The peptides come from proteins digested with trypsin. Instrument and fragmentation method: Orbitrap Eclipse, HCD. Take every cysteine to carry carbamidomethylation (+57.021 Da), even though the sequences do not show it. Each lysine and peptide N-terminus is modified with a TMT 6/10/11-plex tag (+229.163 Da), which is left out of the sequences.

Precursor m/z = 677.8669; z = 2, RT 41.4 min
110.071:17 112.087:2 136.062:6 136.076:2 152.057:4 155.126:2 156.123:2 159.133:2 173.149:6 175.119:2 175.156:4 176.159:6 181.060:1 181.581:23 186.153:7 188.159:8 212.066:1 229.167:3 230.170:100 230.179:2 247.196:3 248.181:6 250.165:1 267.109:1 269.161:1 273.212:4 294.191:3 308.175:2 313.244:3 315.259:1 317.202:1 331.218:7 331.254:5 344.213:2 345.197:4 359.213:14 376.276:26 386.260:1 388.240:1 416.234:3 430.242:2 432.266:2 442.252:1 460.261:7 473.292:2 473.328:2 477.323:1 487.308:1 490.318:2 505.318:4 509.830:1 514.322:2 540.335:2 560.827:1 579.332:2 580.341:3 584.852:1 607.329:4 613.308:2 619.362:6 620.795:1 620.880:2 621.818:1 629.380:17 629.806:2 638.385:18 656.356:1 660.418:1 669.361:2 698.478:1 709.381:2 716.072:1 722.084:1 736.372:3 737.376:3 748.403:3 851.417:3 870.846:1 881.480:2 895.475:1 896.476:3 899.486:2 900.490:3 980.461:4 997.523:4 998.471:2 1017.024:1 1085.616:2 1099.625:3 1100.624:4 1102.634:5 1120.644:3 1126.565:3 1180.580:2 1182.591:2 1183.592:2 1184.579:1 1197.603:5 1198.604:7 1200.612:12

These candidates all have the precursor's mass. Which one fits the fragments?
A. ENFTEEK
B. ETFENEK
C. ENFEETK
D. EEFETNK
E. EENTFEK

B
A count of matched b and y ions gives 3 for A, 9 for B, 3 for C, 3 for D and 3 for E.

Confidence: 0.99
Annotated peaks: {"whole tag": 230.17, "a1": 331.22, "b1": 359.21, "y1": 376.28, "a2": 432.27, "b2-H2O": 442.25, "b2": 460.26, "y2-H2O": 487.31, "y2": 505.32, "a3": 579.33, "b3": 607.33, "y3": 619.36, "b4": 736.37, "y4": 748.40, "y5": 895.48}